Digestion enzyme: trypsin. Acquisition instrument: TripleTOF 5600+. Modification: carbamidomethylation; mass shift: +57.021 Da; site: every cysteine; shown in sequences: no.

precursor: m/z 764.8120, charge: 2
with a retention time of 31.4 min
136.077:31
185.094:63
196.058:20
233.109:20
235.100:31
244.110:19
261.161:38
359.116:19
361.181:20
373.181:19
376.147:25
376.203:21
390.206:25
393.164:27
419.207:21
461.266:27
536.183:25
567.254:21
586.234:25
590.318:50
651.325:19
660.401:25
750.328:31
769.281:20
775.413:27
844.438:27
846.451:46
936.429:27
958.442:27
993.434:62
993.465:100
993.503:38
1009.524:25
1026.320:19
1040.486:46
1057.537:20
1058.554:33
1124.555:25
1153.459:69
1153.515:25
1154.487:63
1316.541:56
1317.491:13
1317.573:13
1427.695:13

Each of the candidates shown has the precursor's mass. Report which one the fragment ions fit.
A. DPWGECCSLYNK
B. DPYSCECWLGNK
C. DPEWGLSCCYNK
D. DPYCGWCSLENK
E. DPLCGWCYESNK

D, namely DPYCGWCSLENK. The matched b and y ions number 1 for A, 3 for B, 1 for C, 8 for D and 1 for E.

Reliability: 99%
Fragment matches: 136.077: Y immonium, 185.094: a2, 376.147: b3, 390.206: y3, 536.183: b4, 590.318: y5, 936.429: y7, 993.434: y8, 1153.459: y9, 1316.541: y10